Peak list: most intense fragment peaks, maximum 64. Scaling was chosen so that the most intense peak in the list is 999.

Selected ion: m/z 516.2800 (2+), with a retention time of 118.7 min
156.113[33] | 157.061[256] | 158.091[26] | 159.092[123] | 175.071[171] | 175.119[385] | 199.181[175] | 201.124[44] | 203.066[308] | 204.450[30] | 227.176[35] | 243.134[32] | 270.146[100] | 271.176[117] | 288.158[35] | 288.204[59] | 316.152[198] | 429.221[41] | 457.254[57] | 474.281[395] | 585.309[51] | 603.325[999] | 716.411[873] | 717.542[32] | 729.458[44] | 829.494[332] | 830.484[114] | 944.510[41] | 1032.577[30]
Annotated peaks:
175.12 → y1 +R
603.33 → y4 +KHY
716.41 → y5 +I
829.49 → y6 +L
944.51 → y7 +D
203.07 → b2 +SD
316.15 → b3 +L
429.22 → b7²⁺
158.09 → y1-NH3
175.07 → a2
288.16 → a3
Ranking:
1. SDLIKHYR (80%)
Precursor neutral mass: 1030.545 Da

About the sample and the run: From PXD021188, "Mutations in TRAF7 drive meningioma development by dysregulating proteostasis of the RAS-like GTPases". Sample species: Homo sapiens. Experimental condition: material: primary meningeal cells; extract: tryptic digest, total proteome. Digestion: trypsin. Mass spectrometer: Q Exactive HF.